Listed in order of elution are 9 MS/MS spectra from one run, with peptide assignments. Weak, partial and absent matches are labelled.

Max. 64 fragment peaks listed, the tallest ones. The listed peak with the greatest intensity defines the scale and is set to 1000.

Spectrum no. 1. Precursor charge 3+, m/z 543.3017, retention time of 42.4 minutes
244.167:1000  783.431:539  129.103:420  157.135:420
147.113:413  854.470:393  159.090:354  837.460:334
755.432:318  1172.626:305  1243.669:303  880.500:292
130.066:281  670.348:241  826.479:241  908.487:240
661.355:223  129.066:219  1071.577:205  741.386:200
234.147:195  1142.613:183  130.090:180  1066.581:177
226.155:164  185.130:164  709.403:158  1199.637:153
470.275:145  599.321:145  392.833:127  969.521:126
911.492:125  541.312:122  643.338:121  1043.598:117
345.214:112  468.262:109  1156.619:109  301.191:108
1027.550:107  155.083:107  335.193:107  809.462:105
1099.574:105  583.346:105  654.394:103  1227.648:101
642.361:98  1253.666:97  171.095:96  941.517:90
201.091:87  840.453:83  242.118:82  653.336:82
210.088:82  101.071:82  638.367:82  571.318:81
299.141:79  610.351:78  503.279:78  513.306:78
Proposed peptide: LAELRAEALGTSATPK (confident, 99%)
Precursor neutral mass: 1626.883 Da
Stretches of unproven order: L1-A2, E3-R5, G10-T11, S12-A13
Peak identities: 129.10 is y1-H2O+, 147.11 is y1+, 157.14 is a2+, 185.13 is b2+, 226.16 is y2-H2O+, 244.17 is y2+, 345.21 is y3+, 470.28 is internal-AELR, 503.28 is y5+, 583.35 is b5+, 642.36 is b13++, 643.34 is y7-H2O+, 654.39 is b6+, 661.36 is y7+, 783.43 is b7+, 826.48 is a8+, 837.46 is b8-NH3+, 854.47 is b8+, 1027.55 is y11-H2O+

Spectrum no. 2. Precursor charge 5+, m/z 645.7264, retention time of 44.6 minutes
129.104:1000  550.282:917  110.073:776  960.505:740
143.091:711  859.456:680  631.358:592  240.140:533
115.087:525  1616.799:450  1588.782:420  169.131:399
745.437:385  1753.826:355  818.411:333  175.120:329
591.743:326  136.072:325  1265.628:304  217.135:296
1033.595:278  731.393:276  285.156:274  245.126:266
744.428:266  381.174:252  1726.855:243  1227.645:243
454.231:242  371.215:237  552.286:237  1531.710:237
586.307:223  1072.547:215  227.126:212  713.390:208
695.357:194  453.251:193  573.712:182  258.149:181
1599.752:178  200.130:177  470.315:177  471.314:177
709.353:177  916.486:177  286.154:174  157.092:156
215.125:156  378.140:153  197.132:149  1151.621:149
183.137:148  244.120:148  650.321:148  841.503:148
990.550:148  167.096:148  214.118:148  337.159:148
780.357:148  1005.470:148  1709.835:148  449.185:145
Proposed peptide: RVFTQADRDEAQAAGHPVDSLPGQKPFMR (probable, 90%)
Precursor neutral mass: 3223.596 Da
Stretches of unproven order: R1-D7, R8-Q12, A13-G15, P17-L21, P22-K25, P26-M28
Peak identities: 110.07 is Imm-H, 175.12 is y1+, 550.28 is y4+, 709.35 is b12++, 818.41 is b7+, 960.51 is y8+, 1265.63 is b24-NH3++, 1588.78 is a15+, 1599.75 is b15-NH3+, 1616.80 is b15+, 1753.83 is b16+

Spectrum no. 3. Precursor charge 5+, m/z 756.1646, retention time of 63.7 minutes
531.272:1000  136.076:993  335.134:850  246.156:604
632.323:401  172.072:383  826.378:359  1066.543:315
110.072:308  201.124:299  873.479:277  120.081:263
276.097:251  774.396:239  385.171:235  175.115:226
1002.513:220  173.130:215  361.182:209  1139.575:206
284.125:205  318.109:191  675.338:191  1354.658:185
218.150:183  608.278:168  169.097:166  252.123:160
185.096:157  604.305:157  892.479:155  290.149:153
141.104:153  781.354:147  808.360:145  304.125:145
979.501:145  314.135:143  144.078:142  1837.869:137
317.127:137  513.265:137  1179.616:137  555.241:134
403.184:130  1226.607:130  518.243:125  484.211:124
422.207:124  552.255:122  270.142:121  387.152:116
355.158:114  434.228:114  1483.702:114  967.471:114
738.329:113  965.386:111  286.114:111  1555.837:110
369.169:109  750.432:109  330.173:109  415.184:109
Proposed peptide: GLHNGEFAPATTSDVTVEIPADAEGASHEVVAKDDAR (probable, 90%)
Precursor neutral mass: 3775.787 Da
Stretches of unproven order: G1-N4, G5-E6, F7-A8, P9-I19, P20-A23, G25-A26, K33-D34, A36-R37
Peak identities: 110.07 is Imm-H, 120.08 is Imm-F, 246.16 is y2+, 270.14 is internal-PAT, 284.13 is internal-PAD, 355.16 is internal-PADA, 361.18 is y3+, 369.17 is b7-H2O++, 387.15 is internal-ADAE, 422.21 is b4+, 604.31 is y5+, 608.28 is b6+, 675.34 is y6+, 738.33 is b7-NH3+, 774.40 is y7+, 808.36 is b8-H2O+, 826.38 is b8+, 873.48 is y8+, 967.47 is y19-NH3++, 1002.51 is y9+, 1139.58 is y10+, 1226.61 is y11+, 1354.66 is y13+, 1483.70 is y14+, 1837.87 is y18+

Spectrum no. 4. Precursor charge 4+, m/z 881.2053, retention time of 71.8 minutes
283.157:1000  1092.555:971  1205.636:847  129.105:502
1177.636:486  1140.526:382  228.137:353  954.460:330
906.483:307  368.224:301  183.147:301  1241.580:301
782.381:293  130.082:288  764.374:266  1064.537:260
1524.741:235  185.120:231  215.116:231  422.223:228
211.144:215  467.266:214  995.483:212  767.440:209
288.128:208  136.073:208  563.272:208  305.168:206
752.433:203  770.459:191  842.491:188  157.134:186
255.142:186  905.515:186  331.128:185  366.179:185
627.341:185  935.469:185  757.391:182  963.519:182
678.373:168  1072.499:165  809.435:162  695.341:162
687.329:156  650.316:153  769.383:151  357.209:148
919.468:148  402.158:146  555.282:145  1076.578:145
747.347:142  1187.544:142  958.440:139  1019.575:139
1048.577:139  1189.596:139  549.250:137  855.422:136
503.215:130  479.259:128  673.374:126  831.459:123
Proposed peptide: LPGQGRPIAEGEPANLAIVDPGKTWTASGADFASK (probable, 90%)
Precursor neutral mass: 3520.792 Da
Stretches of unproven order: L1-P2, G3-E10, P13-P21, G22-K23, T26-A27, G29-K35
Peak identities: 129.11 is y1-H2O+, 183.15 is a2+, 211.14 is b2+, 331.13 is internal-SGAD, 467.27 is internal-PANLA, 678.37 is b14-H2O++, 695.34 is y7+, 764.37 is y8-H2O+, 782.38 is y8+, 954.46 is y10+, 1019.58 is b10+, 1048.58 is b21++, 1076.58 is b11+, 1140.53 is y11+, 1177.64 is a12+, 1205.64 is b12+, 1241.58 is y12+

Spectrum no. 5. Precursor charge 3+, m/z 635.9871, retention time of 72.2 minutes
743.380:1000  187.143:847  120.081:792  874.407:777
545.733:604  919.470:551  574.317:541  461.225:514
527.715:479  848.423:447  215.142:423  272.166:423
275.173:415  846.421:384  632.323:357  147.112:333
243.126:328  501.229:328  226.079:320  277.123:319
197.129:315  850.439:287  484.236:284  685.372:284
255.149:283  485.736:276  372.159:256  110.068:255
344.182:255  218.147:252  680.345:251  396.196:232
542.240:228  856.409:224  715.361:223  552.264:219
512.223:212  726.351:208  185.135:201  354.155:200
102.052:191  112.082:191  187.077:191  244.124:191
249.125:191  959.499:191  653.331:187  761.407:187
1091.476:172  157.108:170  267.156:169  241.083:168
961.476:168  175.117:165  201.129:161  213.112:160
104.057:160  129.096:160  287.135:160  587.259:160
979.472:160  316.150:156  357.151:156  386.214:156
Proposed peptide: TLEENQLVEFEIGEGAK (confident, 99%)
Precursor neutral mass: 1904.939 Da
Stretches of unproven order: T1-L2, E4-N5, Q6-V8, F10-E11, I12-E14
Peak identities: 120.08 is Imm-F, 147.11 is y1+, 187.14 is a2+, 197.13 is b2-H2O+, 215.14 is b2+, 218.15 is y2+, 275.17 is y3+, 344.18 is b3+, 574.32 is y6+, 587.26 is b5+, 846.42 is y15++, 850.44 is y8+, 961.48 is y9-H2O+, 979.47 is y9+

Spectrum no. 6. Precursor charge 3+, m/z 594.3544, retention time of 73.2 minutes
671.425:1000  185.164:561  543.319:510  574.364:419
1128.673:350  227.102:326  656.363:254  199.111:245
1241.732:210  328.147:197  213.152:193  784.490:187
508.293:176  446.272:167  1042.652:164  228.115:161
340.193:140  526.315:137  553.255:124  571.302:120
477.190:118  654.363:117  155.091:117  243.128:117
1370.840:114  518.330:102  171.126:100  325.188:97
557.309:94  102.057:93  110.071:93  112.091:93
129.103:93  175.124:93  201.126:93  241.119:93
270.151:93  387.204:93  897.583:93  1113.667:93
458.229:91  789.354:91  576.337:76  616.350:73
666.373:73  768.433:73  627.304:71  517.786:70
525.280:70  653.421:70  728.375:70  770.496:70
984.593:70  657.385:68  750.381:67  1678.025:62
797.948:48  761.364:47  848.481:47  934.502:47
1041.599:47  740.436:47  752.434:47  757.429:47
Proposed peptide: LVTPELSGSLLPGITRK (probable, 90%)
Precursor neutral mass: 1780.041 Da
Stretches of unproven order: L1-E5, S7-S9, G13-K17
Peak identities: 129.10 is y1-H2O+, 185.16 is a2+, 328.15 is internal-TPE, 574.36 is y5+, 653.42 is y6-H2O+, 671.43 is y6+, 784.49 is y7+, 897.58 is y8+, 1128.67 is y11+, 1241.73 is y12+

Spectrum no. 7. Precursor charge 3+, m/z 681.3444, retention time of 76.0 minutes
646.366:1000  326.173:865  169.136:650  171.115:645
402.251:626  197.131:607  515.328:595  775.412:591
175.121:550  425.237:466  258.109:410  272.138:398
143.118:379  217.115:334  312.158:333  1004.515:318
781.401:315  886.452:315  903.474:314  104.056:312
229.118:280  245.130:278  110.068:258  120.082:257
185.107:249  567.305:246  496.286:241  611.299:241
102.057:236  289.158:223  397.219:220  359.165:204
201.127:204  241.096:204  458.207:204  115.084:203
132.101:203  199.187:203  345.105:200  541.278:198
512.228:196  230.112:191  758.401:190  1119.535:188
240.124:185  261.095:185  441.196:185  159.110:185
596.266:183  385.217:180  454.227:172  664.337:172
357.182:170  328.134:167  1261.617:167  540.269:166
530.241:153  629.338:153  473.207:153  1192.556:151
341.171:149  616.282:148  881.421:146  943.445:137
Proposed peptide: VAADPVEVAADTQEMIINR (confident, 99%)
Precursor neutral mass: 2041.011 Da
Stretches of unproven order: V1-A2, A3-D4, V6-V8
Peak identities: 143.12 is a2+, 171.12 is b2+, 175.12 is y1+, 229.12 is internal-VE, 230.11 is internal-TQ, 245.13 is internal-MI, 258.11 is internal-QE, 272.14 is y2-NH3+, 289.16 is y2+, 326.17 is internal-PVE, 357.18 is b4+, 385.22 is y3-NH3+, 402.25 is y3+, 425.24 is internal-PVEV, 441.20 is internal-DPVE, 454.23 is b5+, 515.33 is y4+, 629.34 is y5-NH3+, 646.37 is y5+, 664.34 is b7-H2O+, 758.40 is y6-NH3+, 775.41 is y6+, 781.40 is b8+, 886.45 is y7-NH3+, 903.47 is y7+, 1004.52 is y8+, 1119.54 is y9+, 1261.62 is y11+

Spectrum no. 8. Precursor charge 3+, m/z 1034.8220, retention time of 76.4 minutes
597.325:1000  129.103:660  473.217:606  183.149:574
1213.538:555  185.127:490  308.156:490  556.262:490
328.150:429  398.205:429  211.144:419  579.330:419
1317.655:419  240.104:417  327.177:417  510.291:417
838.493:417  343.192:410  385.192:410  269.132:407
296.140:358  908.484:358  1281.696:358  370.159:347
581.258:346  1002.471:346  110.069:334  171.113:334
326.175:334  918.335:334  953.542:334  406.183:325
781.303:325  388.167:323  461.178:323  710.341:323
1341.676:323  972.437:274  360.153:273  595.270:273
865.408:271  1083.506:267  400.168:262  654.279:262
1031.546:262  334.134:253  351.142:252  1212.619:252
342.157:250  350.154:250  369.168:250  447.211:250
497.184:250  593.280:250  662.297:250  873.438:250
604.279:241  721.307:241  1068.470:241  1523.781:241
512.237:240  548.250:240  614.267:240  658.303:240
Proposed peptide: LGNPLDTETMM[Oxidation]GAQASQEQMDKISSYLK (possible, 45%) / LGNPLDTETM[Oxidation]MGAQASQEQMDKISSYLK (possible, 45%)
Positional isomers that this scan does not fully resolve.
Precursor neutral mass: 3101.444 Da
Peak identities under the best match: 129.10 is y1-H2O+, 171.11 is b2+, 510.29 is y4+, 597.33 is y5+, 838.49 is y7+, 953.54 is y8+, 1212.62 is y10+, 1341.68 is y11+

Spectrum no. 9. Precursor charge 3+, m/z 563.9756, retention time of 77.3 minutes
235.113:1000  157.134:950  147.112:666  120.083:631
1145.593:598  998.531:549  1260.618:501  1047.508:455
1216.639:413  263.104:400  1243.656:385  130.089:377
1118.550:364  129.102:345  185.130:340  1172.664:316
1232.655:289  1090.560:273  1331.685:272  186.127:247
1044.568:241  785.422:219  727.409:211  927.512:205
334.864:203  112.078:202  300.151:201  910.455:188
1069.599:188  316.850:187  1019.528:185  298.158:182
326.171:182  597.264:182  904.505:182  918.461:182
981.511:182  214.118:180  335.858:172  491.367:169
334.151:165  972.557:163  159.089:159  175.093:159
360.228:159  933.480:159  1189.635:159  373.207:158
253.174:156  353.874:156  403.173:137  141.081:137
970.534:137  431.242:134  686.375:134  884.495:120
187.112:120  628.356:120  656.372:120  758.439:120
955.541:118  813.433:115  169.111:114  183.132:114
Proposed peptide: LADFASIIRDEVNVK (probable, 90%)
Precursor neutral mass: 1688.905 Da
Stretches of unproven order: L1-A2, F4-A5, S6-I7, I8-V12, N13-V14
Peak identities: 120.08 is Imm-F, 129.10 is y1-H2O+, 130.09 is y1-NH3+, 147.11 is y1+, 157.13 is a2+, 185.13 is b2+, 300.15 is b3+, 360.23 is y3+, 955.54 is y8-NH3+, 970.53 is b9-NH3+, 972.56 is y8+, 1172.66 is y10+

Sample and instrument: organism=Corynebacterium glutamicum ATCC 13032. The study examines how the soil bacterium Corynebacterium glutamicum adjusts its proteome to iron limitation during growth in glucose minimal medium. Wild-type cells were grown with regular (36 µM) or low (1 µM) iron in biological triplicates, with technical replicates, and harvested in late exponential phase. They were analysed by shotgun nanoLC-MS/MS and SWATH-MS quantification. Conditions of this sample: strain: ATCC 13032; genotype: wild type; material: cells; medium: glucose minimal medium; time: late exponential phase; treatment: regular iron; dose: 36 µM iron. Enzymatic digestion was performed using trypsin. Instrument of acquisition: TripleTOF 6600.